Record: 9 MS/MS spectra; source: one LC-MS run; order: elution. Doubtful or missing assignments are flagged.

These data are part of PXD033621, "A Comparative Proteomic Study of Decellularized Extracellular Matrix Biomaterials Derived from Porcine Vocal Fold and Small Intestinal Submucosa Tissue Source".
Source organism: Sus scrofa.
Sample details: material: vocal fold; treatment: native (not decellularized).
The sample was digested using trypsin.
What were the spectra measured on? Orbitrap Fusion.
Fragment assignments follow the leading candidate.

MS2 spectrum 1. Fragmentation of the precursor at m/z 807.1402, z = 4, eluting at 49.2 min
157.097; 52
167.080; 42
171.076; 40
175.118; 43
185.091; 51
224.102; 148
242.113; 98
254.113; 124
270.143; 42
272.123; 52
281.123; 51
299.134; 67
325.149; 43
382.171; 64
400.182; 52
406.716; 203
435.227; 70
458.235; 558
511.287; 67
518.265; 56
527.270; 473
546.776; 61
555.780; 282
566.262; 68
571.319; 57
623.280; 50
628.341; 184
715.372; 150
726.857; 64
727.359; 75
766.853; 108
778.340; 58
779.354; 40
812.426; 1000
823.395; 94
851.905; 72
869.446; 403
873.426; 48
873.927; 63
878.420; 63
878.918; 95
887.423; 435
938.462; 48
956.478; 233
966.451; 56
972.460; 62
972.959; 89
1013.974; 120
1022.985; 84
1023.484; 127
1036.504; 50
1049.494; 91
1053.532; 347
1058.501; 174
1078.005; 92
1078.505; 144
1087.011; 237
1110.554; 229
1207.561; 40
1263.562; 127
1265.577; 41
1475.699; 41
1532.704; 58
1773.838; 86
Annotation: 175.118 is y1+ | 458.235 is y4+ | 571.319 is y5+ | 628.341 is y6+ | 715.372 is y7+ | 812.426 is y8+ | 406.716 is y8++ | 869.446 is y9+ | 435.227 is y9++ | 956.478 is y10+ | 1053.532 is y11+ | 527.270 is y11++ | 1110.554 is y12+ | 555.780 is y12++ | 726.857 is y16++ | 242.113 is b3+ | 299.134 is b4+ | 566.262 is b7+ | 778.340 is b9+ | 1263.562 is b14+ | 1532.704 is b17+ | 766.853 is b17++ | 823.395 is b18++ | 851.905 is b19++ | 1773.838 is b20+ | 887.423 is b20++ | 972.460 is b22++ | 1022.985 is b23++ | 1058.501 is b24++ | 1087.011 is b25++ | 1207.561 is b28++ | 938.462 is y10-H2O+ | 1036.504 is y11-NH3+ | 518.265 is y11-H2O++ | 546.776 is y12-H2O++ | 224.102 is b3-H2O+ | 281.123 is b4-H2O+ | 623.280 is b14-H2O++ | 878.420 is b20-H2O++ | 878.918 is b20-NH3++ | 1013.974 is b23-H2O++ | 1049.494 is b24-H2O++ | 1078.005 is b25-H2O++ | 1078.505 is b25-NH3++ | 157.097 is internal-GV | 167.080 is internal-PS-H2O | 171.076 is internal-P[+15.9949]G | 185.091 is internal-PS | 254.113 is internal-P[+15.9949]GT-H2O | 270.143 is internal-P[+15.9949]GV | 272.123 is internal-P[+15.9949]GT | 325.149 is internal-GPP[+15.9949]G | 400.182 is internal-P[+15.9949]GTAG | 511.287 is internal-P[+15.9949]GVLGA | 727.359 is y16++ isotope | 972.959 is b22++ isotope | 1023.484 is b23++ isotope
Top hit: GPSGPP[+15.9949]GPDGNKGEP[+15.9949]GVLGAP[+15.9949]GTAGPSGPSGLPGER (leaning, 65%)

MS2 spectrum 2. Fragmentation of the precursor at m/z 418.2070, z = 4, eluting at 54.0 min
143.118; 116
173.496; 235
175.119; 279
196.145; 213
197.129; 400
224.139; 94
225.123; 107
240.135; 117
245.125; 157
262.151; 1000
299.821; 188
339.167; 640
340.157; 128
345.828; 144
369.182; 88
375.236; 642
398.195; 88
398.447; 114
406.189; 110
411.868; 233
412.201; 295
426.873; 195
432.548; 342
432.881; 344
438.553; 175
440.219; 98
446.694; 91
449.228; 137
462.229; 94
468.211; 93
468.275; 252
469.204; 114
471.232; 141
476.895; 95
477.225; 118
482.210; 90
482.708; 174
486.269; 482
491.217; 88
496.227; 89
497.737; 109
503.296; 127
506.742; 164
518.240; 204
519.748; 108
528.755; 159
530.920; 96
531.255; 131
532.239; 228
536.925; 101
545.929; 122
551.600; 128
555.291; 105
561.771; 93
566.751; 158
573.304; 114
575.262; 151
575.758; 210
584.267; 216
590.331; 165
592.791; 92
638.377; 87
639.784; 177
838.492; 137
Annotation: 175.119 is y1+ | 262.151 is y2+ | 375.236 is y3+ | 503.296 is y4+ | 590.331 is y5+ | 528.755 is y9++ | 438.553 is y11+++ | 476.895 is y12+++ | 491.217 is b8++ | 584.267 is b10++ | 245.125 is y2-NH3+ | 486.269 is y4-NH3+ | 573.304 is y5-NH3+ | 519.748 is y9-H2O++ | 224.139 is b2-H2O+ | 225.123 is b2-NH3+ | 339.167 is b3-H2O+ | 468.211 is b4-H2O+ | 482.210 is b8-H2O++ | 482.708 is b8-NH3++ | 532.239 is b9-NH3++ | 575.262 is b10-H2O++ | 575.758 is b10-NH3++ | 639.784 is b11-NH3++ | 477.225 is y12+++ isotope
Top hit: QLDEKDTLVSQLSR and a calcium ion in place of two protons (+37.947 Da), position not fixed by the fragments (fairly confident, 90%)

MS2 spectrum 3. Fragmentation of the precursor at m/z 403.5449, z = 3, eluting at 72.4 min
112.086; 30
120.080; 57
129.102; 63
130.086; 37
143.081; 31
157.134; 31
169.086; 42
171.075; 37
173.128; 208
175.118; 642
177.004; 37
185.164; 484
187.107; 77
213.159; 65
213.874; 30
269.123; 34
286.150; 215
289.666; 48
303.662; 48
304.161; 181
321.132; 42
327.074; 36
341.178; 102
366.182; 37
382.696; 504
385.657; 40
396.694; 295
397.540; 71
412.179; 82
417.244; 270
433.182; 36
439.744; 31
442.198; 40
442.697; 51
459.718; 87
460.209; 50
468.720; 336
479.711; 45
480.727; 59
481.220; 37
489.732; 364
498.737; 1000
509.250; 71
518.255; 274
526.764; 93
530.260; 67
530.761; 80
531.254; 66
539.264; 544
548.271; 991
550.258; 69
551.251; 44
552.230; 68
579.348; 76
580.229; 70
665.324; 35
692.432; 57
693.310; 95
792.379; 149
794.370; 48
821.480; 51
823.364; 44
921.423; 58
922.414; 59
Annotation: 175.118 is y1+ | 304.161 is y2+ | 417.244 is y3+ | 321.132 is y5++ | 385.657 is y6++ | 442.198 is y7++ | 498.737 is y8++ | 548.271 is y9++ | 213.159 is b2+ | 792.379 is b7+ | 286.150 is y2-H2O+ | 489.732 is y8-H2O++ | 539.264 is y9-H2O++ | 185.164 is a2+ | 397.540 is parent-H2O+++ | 112.086 is immonium R-NH3
Top hit: LVILEGELER plus a calcium ion in place of two protons (+37.947 Da), site not determined (fairly confident, 90%)

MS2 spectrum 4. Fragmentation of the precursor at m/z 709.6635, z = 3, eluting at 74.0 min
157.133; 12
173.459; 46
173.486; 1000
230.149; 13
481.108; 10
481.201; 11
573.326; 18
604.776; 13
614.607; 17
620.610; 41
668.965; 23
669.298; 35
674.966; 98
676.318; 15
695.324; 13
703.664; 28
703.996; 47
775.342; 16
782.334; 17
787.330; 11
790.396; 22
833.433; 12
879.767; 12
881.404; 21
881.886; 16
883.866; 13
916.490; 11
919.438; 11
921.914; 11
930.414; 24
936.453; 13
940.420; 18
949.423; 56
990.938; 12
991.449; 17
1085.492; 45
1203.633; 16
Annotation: 790.396 is y7+ | 919.438 is y8+ | 949.423 is y16++ | 230.149 is b2+ | 604.776 is b10++ | 669.298 is b11++ | 990.938 is b17++ | 883.866 is y15-H2O++ | 940.420 is y16-H2O++ | 703.664 is parent-H2O+++ | 703.996 is parent-NH3+++ | 991.449 is b17++ isotope
Top hit: TKLEQQVDDLEGSLEQEK + a calcium ion in place of two protons (+37.947 Da) (site open) (tentative, 40%)

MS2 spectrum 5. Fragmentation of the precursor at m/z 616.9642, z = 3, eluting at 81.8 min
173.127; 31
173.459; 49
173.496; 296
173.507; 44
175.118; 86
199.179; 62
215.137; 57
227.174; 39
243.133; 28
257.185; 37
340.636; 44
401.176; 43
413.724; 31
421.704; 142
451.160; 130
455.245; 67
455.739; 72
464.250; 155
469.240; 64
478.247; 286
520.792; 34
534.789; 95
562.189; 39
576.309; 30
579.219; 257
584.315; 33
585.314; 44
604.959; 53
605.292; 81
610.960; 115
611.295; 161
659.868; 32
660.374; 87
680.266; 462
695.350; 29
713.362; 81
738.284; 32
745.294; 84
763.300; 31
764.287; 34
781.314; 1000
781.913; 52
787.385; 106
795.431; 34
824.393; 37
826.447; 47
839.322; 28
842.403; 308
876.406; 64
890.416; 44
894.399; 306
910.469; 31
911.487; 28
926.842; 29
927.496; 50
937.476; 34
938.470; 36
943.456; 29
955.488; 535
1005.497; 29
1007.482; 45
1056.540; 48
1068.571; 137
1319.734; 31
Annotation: 175.118 is y1+ | 451.160 is y3+ | 579.219 is y4+ | 680.266 is y5+ | 340.636 is y5++ | 781.314 is y6+ | 894.399 is y7+ | 1007.482 is y8+ | 584.315 is b4+ | 713.362 is b5+ | 842.403 is b6+ | 421.704 is b6++ | 955.488 is b7+ | 478.247 is b7++ | 1068.571 is b8+ | 534.789 is b8++ | 585.314 is b9++ | 562.189 is y4-NH3+ | 763.300 is y6-H2O+ | 764.287 is y6-NH3+ | 695.350 is b5-H2O+ | 824.393 is b6-H2O+ | 937.476 is b7-H2O+ | 469.240 is b7-H2O++ | 576.309 is b9-H2O++ | 927.496 is a7+ | 610.960 is parent-H2O+++ | 199.179 is internal-LL-CO | 215.137 is internal-LT | 227.174 is internal-LL | 243.133 is internal-LE | 611.295 is parent-H2O+++ isotope
Top hit: K[+58.0055]HFLEELLTTQC[+58.0055]DR (leaning, 70%)

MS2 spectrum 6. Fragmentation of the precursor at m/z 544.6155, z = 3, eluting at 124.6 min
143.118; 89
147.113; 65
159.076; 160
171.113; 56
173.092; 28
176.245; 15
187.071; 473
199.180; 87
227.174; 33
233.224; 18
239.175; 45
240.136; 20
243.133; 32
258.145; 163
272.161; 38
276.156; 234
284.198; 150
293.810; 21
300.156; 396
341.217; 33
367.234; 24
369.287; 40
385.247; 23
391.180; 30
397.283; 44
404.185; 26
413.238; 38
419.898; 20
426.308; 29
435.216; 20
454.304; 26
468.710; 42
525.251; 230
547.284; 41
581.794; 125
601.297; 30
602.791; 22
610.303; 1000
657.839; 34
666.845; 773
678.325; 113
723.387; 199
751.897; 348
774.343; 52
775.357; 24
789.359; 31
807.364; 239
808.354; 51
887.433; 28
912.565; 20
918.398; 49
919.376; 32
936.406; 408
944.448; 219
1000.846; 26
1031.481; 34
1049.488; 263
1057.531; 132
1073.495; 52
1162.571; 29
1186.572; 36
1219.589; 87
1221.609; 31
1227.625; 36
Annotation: 147.113 is y1+ | 276.156 is y2+ | 1219.589 is y10+ | 610.303 is y10++ | 666.845 is y11++ | 171.113 is b2+ | 300.156 is b3+ | 413.238 is b4+ | 258.145 is y2-H2O+ | 601.297 is y10-H2O++ | 657.839 is y11-H2O++ | 143.118 is a2+ | 272.161 is a3+ | 385.247 is a4+
Top hit: VAELARDLVEMEQ[+0.9840]K (tentative, 55%)

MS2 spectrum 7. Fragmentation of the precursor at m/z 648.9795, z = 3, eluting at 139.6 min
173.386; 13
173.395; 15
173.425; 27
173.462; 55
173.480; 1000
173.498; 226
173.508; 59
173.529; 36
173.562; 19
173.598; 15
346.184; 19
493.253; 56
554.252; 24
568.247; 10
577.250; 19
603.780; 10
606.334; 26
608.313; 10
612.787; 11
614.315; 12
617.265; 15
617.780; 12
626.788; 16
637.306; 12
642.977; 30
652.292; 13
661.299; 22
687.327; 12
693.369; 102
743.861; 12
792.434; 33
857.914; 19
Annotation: 346.184 is y3+ | 173.598 is y3++ | 493.253 is y4+ | 606.334 is y5+ | 693.369 is y6+ | 792.434 is y7+ | 687.327 is y12++ | 743.861 is y13++ | 857.914 is y15++ | 642.977 is parent-H2O+++
Top hit: ETDLLLDDSLVSLFGNR plus a calcium ion in place of two protons (+37.947 Da), site not determined (fairly confident, 90%)

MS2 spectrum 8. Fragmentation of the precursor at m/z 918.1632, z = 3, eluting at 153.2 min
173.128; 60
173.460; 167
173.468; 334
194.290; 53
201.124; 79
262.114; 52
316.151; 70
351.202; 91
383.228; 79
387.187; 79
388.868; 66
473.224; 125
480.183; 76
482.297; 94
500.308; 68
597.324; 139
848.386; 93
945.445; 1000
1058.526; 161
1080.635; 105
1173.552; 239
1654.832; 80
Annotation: 848.386 is y7+ | 945.445 is y8+ | 473.224 is y8++ | 1058.526 is y9+ | 1173.552 is y10+ | 1654.832 is y15+ | 201.124 is b2+ | 500.308 is b5+ | 383.228 is b4-H2O+ | 482.297 is b5-H2O+ | 1080.635 is b11-H2O+ | 173.128 is a2+ | 316.151 is internal-SID | 387.187 is internal-N[+0.9840]GLT | 597.324 is internal-PIASID
Top hit: SILSVLN[+0.9840]GLTVPIASIDIPSGWDVER (fairly confident, 90%)

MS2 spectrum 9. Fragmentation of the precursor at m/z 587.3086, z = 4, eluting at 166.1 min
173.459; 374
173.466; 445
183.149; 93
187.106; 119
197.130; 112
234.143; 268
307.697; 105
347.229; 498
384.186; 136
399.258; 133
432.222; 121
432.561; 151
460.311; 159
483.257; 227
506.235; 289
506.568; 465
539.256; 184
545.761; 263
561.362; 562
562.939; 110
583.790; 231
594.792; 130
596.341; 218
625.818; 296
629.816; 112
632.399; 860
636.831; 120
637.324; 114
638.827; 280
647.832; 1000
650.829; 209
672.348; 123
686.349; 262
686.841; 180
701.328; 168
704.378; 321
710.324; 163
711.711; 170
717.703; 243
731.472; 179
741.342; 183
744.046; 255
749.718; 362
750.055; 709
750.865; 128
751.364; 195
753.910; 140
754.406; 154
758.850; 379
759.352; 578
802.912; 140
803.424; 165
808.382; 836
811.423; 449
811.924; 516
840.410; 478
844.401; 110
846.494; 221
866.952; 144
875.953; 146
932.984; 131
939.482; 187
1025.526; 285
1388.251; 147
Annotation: 234.143 is y2+ | 347.229 is y3+ | 460.311 is y4+ | 561.362 is y5+ | 632.399 is y6+ | 731.472 is y7+ | 846.494 is y8+ | 647.832 is y12++ | 704.378 is y13++ | 753.910 is y14++ | 811.423 is y15++ | 875.953 is y16++ | 197.130 is b2+ | 483.257 is b5+ | 596.341 is b6+ | 840.410 is b8+ | 939.482 is b9+ | 307.697 is y6-H2O++ | 638.827 is y12-H2O++ | 802.912 is y15-NH3++ | 866.952 is y16-H2O++ | 384.186 is internal-PTAN | 399.258 is internal-ATIL | 754.406 is y14++ isotope | 811.924 is y15++ isotope
Top hit: VPTANLEDVLPLAEDVATILSK with a calcium ion in place of two protons (+37.947 Da); the site is not settled (fairly confident, 90%)